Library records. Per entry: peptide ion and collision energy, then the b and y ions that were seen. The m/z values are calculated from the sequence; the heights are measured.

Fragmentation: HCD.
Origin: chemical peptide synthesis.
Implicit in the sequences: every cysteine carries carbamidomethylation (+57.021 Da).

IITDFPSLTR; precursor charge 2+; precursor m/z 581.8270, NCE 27
227.175	34	b2
276.167	1	y2
328.223	4	b3
360.706	3	y6^2
443.250	4	b4
468.743	3	y8^2
476.283	2	y4
525.285	2	y9^2
573.336	39	y5
590.318	2	b5
720.404	22	y6
835.431	15	y7
936.479	100	y8
1049.563	5	y9

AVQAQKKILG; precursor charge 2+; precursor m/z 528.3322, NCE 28
171.113	61	b2
189.123	54	y2
299.171	49	b3
370.208	17	b4
434.274	100	b8^2
443.279	87	y8^2
490.816	56	b9^2
492.814	40	y9^2
498.267	22	b5
558.397	20	y5
754.457	27	b7
757.493	43	y7
867.541	48	b8
885.552	44	y8

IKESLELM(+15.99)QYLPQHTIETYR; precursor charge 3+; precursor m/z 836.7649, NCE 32
175.119	12	y1
242.186	19	b2
338.182	5	y2
371.229	16	b3
439.230	11	y3
458.261	5	b4
460.235	9	y7^2
480.757	1	b8^2
524.265	4	y8^2
544.786	2	b9^2
568.273	11	y4
571.345	4	b5
572.791	27	y9^2
629.333	5	y10^2
681.357	12	y5
700.388	9	b6
731.387	1	b12^2
774.894	2	y12^2
782.404	29	y6
813.472	4	b7
848.412	5	y13^2
904.954	4	y14^2
919.463	26	y7
960.507	5	b8
969.475	4	y15^2
1047.522	9	y8
1069.533	4	y17^2
1088.566	4	b9
1134.054	2	y18^2
1144.575	100	y9
1251.629	6	b10
1257.659	14	y10
1364.713	2	b11
1420.722	8	y11
1548.781	2	y12

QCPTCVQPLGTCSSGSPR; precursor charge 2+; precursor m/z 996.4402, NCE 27
272.172	7	y2
289.096	22	b2
416.225	3	y4
487.197	6	b4
590.289	3	y6
746.296	9	b6
750.320	11	y7
851.368	7	y8
852.396	47	y16^2
874.355	11	b7
908.389	19	y9
932.411	7	y17^2
1021.473	4	y10
1084.491	3	b9
1118.526	100	y11
1246.584	37	y12
1345.653	14	y13
1505.683	6	y14
1703.784	21	y16

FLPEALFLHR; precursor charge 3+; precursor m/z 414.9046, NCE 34
156.593	4	y2^2
175.119	60	y1
261.160	14	b2
286.669	6	y4^2
312.178	41	y2
343.211	6	y5^2
378.729	5	y6^2
425.262	44	y3
443.251	1	y7^2
491.777	12	y8^2
558.292	5	b5
572.330	78	y4
685.414	39	y5
756.452	100	y6
885.494	59	y7

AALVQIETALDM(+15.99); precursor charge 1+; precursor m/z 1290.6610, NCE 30
166.053	11	y1
256.166	100	b3
281.080	61	y2
355.234	85	b4
394.164	45	y3
465.201	19	y4
483.293	86	b5
566.249	16	y5
596.377	68	b6
725.419	30	b7
826.467	28	b8
897.504	20	b9

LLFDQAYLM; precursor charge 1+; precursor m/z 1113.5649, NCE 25
227.175	6	b2
374.244	7	b3
426.206	3	y3
489.271	11	b4
617.329	20	b5
688.366	81	b6
851.430	100	b7
887.397	5	y7
964.514	49	b8

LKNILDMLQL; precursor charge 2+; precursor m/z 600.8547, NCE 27
132.102	23	y1
242.186	15	b2
260.160	68	y2
356.229	19	b3
373.245	16	y3
414.736	9	b7^2
469.313	31	b4
471.278	13	b8^2
504.285	8	y4
535.307	24	b9^2
544.313	1	y9^2
582.397	52	b5
619.312	13	y5
697.424	38	b6
732.396	8	y6
828.465	100	b7
845.480	2	y7
941.549	100	b8
959.523	3	y8
1069.607	40	b9
1087.618	5	y9

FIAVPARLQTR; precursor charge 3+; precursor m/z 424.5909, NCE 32
175.119	5	y1
261.160	6	b2
332.197	2	b3
404.225	2	y3
421.254	26	y7^2
470.788	9	y8^2
506.307	100	y9^2
517.309	2	y4
562.849	14	y10^2
841.500	2	y7

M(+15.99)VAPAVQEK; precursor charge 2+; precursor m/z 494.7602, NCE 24
147.113	1	y1
247.111	48	b2
276.155	2	y2
318.148	61	b3
336.190	7	y6^2
371.708	3	y7^2
404.214	3	y3
486.238	7	b5
503.282	2	y4
574.320	2	y5
585.307	2	b6
671.372	100	y6
742.409	70	y7
841.478	4	y8

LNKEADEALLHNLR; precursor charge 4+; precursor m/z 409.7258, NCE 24
175.119	3	y1
228.134	3	b2
270.156	18	y4^2
278.658	1	b5^2
288.203	3	y2
326.698	14	y5^2
336.172	3	b6^2
383.240	14	y6^2
402.246	16	y3
418.759	25	y7^2
436.211	1	b8^2
470.256	28	y12^3
483.280	16	y8^2
485.272	2	b4
508.271	100	y13^3
539.305	35	y4
540.793	14	y9^2
556.309	2	b5
576.312	17	y10^2
640.833	28	y11^2
652.389	20	y5
671.336	2	b6
704.881	2	y12^2
765.473	5	y6
836.510	2	y7
871.416	5	b8
984.500	2	b9

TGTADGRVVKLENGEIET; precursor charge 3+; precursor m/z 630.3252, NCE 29
120.066	100	y1
159.076	25	b2
249.108	14	y2
260.124	15	b3
331.161	5	b4
362.192	2	y3
446.188	7	b5
549.817	4	b11^2
614.338	9	b12^2
659.311	6	b7
699.870	9	b14^2
722.394	6	y13^2
758.379	12	b8
764.392	84	b15^2
815.426	11	y15^2
820.934	40	b16^2
857.448	55	b9
865.950	8	y16^2
885.455	35	b17^2
894.460	8	y17^2
985.543	9	b10
1098.627	6	b11
1227.669	8	b12

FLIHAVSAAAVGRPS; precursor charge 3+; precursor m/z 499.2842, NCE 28
106.050	1	y1
203.103	10	y2
258.150	13	y5^2
261.160	2	b2
293.669	5	y6^2
329.188	2	y7^2
359.204	2	y3
384.724	2	b7^2
416.225	100	y4
420.242	5	b8^2
455.761	8	b9^2
491.279	2	b10^2
511.303	3	b4
515.294	62	y5
561.804	1	y12^2
582.340	9	b5
586.331	53	y6
618.346	2	y13^2
647.375	2	b13^2
657.368	12	y7
681.408	10	b6
728.405	2	y8
768.440	8	b7
815.437	2	y9
839.477	17	b8
910.515	25	b9
981.552	17	b10

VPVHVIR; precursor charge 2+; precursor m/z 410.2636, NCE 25
175.119	3	y1
197.128	12	b2
262.669	17	y4^2
288.203	2	y2
296.197	2	b3
312.203	7	y5^2
360.729	100	y6^2
387.271	8	y3
433.256	2	b4
524.330	28	y4
623.399	21	y5
720.452	15	y6